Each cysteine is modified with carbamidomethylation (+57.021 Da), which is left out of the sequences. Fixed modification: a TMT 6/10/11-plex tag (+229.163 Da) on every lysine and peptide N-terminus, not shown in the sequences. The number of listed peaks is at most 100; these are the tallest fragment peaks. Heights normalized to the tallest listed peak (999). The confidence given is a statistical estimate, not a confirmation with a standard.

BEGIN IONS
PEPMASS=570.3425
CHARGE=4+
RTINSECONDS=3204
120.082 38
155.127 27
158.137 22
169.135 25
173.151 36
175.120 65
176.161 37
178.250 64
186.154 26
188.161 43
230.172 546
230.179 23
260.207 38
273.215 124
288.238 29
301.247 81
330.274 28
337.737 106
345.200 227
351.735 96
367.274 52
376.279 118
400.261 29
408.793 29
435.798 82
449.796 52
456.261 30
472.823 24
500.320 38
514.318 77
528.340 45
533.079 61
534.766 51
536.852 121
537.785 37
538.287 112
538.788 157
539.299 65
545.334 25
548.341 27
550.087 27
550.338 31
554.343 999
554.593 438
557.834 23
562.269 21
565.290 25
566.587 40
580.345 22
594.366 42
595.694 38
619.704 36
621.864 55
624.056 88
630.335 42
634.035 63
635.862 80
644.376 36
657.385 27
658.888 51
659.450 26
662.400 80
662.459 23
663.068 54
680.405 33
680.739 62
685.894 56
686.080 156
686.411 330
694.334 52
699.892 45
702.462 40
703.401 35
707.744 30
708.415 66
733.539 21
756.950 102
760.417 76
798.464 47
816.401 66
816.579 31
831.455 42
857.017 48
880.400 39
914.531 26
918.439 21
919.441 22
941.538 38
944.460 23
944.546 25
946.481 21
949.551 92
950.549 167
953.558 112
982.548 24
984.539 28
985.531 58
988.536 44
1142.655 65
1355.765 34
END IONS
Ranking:
  DKPVEDQQM[+15.9949]KK: 90%
Modified residues: oxidation on M9 | Formula: C88[13C]16H176N20[15N]4O29S | Calculated monoisotopic mass: 2277.3174 Da | Cleavages seen: 10 of 10 | Species: Desulfitobacterium hafniense
Ions assigned:
mz,ion
376.279,y1
733.539,y2
367.274,y2^2
345.200,b1
702.462,b2
351.735,b2^2
400.261,b3^2
449.796,b4^2
514.318,b5^2
1142.655,b6
635.862,b7^2
699.892,b8^2
816.579,y3-CH4SO
554.343,precursor-CH4SO^4
230.172,intact tag
554.593,precursor-CH4SO^4 M+1

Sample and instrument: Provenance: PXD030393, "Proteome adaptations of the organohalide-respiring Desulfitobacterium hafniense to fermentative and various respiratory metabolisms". The sample was taken from Desulfitobacterium hafniense DCB-2. Experimental condition: strain: DCB-2; material: cells; extract: OFF-Gel peptide fraction; fraction: 07. The peptides come from proteins digested with trypsin. How were the spectra acquired? On Orbitrap Fusion Lumos, using HCD.